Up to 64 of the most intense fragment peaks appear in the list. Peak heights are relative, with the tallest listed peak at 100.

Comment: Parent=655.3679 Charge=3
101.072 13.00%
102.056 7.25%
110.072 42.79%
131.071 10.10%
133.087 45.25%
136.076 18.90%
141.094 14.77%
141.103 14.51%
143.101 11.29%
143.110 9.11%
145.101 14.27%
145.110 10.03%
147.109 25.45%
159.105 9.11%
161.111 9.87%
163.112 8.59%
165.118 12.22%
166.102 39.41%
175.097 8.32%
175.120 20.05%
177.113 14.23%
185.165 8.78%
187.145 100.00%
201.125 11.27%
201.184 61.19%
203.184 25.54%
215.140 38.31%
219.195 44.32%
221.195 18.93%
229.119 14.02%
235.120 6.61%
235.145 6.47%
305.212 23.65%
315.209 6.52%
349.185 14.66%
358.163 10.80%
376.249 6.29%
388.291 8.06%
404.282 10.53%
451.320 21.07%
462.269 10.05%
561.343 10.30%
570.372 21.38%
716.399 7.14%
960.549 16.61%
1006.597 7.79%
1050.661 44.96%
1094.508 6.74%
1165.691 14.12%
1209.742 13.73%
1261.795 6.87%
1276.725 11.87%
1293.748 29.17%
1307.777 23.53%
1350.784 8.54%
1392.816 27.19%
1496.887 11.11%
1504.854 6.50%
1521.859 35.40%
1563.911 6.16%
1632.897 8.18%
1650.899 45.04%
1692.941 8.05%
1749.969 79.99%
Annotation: y1 175.120, y3 349.185, y3^2 175.097, y4 462.269, y5 561.343, y7 1050.661, y8 1165.691, y9 1293.748, y10 1392.816, y11 1521.859, y12 1650.899, y13 1749.969, b2 215.140, y9-NH3 1276.725, y12-H2O 1632.897, a2 187.145, int. IS 201.125, int. VE 229.119, int. VEE 358.163, imm(Q) 101.072, imm(E) 102.056, tag ion 305.212
Peptide candidates:
1. TIVEEVQDGK(itraq8)VISSR	confident
Modifications: an iTRAQ 8-plex tag on K10 | Chemical formula: C77[13C]7H146N23[15N]O29 | Calculated mass: 1963.0893 Da | Share of listed intensity explained: 46% | Bonds covered: 11 of 14 | Species: Homo sapiens | Order not fixed by the main ion series: T1-I2, G9-K10

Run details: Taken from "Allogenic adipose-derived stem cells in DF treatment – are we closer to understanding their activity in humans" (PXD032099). organism=Homo sapiens. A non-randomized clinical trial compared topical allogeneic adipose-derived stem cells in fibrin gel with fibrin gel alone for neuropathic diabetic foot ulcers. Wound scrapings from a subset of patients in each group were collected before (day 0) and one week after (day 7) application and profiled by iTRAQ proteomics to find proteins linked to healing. The sample: material: wound scraping; clinical group: neuropathic diabetic foot ulcer. enzyme=trypsin. Analysis was carried out on Q Exactive. Where isotope peaks gave a fragment's charge, it was converted to its singly charged m/z.